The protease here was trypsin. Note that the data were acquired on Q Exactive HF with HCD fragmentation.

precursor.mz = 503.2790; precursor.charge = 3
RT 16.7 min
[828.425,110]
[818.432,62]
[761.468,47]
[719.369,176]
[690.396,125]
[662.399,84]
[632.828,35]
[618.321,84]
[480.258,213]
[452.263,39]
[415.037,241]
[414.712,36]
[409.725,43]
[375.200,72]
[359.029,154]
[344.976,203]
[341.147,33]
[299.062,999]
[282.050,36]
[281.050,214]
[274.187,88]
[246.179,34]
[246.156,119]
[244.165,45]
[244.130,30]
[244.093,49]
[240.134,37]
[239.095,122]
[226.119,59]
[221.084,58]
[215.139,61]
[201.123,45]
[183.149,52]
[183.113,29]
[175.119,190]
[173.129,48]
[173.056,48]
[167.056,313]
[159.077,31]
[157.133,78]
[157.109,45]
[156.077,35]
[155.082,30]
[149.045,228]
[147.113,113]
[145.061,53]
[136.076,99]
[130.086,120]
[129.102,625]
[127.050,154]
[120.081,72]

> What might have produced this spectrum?
1. RPPEPLVTDKEAR [high]

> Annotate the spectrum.
y1-H2O = 157.11, y1 = 175.12, y2 = 246.16, y3 = 375.20, y7++ = 409.73, a4 = 452.26, b4 = 480.26, y5 = 618.32, a6 = 662.40, b6 = 690.40, y6 = 719.37, y7 = 818.43

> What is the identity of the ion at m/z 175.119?
That's y1 at m/z 175.119, in other words the last residue (R), charge 1+.

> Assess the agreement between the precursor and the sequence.
Since the calculated m/z is 503.2791, the error works out to -0.2 ppm.